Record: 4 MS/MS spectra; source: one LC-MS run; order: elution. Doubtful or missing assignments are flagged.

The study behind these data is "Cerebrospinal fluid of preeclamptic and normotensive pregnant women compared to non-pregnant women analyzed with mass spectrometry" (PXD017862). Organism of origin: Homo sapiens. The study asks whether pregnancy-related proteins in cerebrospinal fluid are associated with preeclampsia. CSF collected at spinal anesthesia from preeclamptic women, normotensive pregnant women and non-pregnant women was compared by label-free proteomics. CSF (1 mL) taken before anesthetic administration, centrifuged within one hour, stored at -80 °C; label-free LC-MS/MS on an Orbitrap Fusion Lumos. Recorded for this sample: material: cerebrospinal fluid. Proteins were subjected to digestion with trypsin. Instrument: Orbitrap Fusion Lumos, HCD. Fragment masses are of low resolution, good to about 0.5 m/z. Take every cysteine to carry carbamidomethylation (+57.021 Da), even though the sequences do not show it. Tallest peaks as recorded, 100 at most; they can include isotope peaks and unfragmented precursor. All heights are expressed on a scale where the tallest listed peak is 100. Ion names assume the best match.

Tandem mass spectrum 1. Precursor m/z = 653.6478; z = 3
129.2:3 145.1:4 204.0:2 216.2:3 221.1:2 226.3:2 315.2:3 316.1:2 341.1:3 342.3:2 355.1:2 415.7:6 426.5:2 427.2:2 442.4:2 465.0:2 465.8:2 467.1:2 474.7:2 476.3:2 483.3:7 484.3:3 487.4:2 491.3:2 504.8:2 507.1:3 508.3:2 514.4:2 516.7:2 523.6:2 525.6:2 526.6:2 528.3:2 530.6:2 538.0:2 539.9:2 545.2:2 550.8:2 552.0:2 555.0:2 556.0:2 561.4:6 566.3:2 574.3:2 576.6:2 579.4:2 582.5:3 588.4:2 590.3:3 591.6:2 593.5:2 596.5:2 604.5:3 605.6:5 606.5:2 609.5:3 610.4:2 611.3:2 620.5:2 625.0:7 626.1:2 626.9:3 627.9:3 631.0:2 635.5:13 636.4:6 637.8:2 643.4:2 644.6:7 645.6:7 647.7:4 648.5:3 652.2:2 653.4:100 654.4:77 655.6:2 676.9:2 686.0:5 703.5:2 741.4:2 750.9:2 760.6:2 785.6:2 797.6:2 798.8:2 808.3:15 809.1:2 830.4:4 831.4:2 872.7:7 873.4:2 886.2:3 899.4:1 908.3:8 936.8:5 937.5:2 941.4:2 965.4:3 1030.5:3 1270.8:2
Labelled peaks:
b2+	145.1
b3+	216.2
y8++	415.7
y5+	491.3
y18+++	625.0
y12++	635.5
y13++	686.0
y15++	808.3
y8+	830.4
y8+ 13C	831.4
y16++	872.7
y17++	908.3
y18++	936.8
b10+	1030.5
Best candidate: SGAEDQ[Deamidated]TPKDVPNKSGAEK (prob. 0.65) or SGAEDQTPKDVPN[Deamidated]KSGAEK (prob. 0.05) or other (prob. 0.30)

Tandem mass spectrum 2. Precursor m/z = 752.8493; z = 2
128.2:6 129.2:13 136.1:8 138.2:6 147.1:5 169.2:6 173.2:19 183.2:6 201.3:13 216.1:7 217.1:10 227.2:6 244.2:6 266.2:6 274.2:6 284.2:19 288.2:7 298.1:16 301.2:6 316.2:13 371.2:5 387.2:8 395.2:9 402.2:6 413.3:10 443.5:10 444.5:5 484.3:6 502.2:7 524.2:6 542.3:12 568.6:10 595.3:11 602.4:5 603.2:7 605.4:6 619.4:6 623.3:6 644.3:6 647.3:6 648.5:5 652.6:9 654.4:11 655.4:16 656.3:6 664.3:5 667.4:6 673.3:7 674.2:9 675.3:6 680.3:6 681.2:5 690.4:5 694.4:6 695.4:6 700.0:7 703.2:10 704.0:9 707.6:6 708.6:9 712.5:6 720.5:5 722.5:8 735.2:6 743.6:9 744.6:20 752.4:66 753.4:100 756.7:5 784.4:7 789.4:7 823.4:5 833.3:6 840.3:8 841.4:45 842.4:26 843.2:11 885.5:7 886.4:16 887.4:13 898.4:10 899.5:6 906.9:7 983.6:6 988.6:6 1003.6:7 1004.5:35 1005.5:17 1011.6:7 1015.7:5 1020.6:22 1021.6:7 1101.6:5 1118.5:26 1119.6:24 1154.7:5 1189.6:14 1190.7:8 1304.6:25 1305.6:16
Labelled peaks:
y1-H2O+	129.2
imm. Y	136.1
y1+	147.1
a2+	173.2
b2-H2O+	183.2
b2+	201.3
y2-H2O+	266.2
y2+	284.2
a3+	288.2
b3-H2O+	298.1
b3+	316.2
b4+	387.2
y3-H2O+	395.2
y3+	413.3
b5-NH3+	484.3
y4+	542.3
y10++	595.3
b6-NH3+	647.3
y5+	655.4
y5+ 13C	656.3
b6+	664.3
y6+	784.4
y7-H2O+	823.4
y7+	841.4
y7+ 13C	842.4
y8+	1004.5
y8+ 13C	1005.5
y9+	1118.5
y10+	1189.6
y10+ 13C	1190.7
y11+	1304.6
y11+ 13C	1305.6
Best candidate: VTDANYGELQ[Deamidated]EHK (prob. 0.99)
Protein: V-set and transmembrane domain-containing protein 2A (VSTM2A, Q8TAG5)

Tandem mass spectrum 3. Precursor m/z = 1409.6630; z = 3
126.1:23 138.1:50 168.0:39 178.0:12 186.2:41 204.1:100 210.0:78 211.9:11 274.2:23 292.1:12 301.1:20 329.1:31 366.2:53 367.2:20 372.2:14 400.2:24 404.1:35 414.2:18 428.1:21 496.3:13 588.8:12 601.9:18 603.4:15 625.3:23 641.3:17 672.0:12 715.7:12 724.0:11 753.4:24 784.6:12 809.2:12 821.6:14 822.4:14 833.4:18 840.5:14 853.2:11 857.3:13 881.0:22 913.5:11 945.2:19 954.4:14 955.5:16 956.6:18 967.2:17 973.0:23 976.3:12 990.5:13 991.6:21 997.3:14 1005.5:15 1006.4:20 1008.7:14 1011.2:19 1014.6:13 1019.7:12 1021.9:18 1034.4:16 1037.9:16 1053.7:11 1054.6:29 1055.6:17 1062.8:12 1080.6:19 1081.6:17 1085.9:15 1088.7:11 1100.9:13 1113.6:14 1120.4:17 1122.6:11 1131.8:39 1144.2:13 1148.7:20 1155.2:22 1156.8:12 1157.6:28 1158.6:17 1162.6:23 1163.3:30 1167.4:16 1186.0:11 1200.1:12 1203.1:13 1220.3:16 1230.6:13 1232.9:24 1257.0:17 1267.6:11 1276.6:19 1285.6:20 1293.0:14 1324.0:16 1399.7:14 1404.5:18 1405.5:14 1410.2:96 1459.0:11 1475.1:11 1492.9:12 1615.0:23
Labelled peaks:
a3+	301.1
b3+	329.1
a4+	372.2
b4+	400.2
b5-NH3+	496.3
y5+	625.3
b6+	641.3
y6+	753.4
y7+	840.5
y9+	1054.6
y9+ 13C	1055.6
y21++	1162.6
y22++	1220.3
Best candidate: VDNALQSGNSQESVTEQDSKDSTYSLSSTLTLSKADYEK as its M+1 isotope (prob. 0.45) or VDNALQSGNSQESVTEQ[Deamidated]DSKDSTYSLSSTLTLSKADYEK (prob. 0.35) or other (prob. 0.20)

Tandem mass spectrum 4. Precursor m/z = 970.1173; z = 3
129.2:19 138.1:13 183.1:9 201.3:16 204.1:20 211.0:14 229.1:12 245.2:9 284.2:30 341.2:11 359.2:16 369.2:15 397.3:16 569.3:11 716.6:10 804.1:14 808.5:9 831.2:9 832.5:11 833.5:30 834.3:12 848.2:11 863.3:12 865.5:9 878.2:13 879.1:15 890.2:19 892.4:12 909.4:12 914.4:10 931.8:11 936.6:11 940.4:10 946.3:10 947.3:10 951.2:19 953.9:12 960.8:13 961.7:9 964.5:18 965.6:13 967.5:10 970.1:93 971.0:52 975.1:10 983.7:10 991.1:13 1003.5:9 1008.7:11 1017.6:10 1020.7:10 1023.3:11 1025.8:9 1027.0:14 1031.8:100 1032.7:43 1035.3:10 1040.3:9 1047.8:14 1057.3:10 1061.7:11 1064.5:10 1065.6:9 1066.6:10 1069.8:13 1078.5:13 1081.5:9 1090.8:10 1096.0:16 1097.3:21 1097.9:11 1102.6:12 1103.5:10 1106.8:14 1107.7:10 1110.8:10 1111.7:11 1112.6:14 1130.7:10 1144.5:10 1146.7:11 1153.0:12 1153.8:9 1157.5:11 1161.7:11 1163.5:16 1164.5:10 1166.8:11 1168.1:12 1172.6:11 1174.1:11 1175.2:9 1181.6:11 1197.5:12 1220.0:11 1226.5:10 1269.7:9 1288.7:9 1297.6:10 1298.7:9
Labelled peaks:
b2+	229.1
y7+	865.5
y16++	890.2
y8+	964.5
y8+ 13C	965.6
y19++	1031.8
y20++	1097.3
y9+	1111.7
b21++	1130.7
y21++	1161.7
y10+	1226.5
y11+	1297.6
y11+ 13C	1298.7
Best candidate: EVENDEMPADLPSLAADFVESKDVCK (prob. 0.99)
Protein: Albumin (ALB, P02768)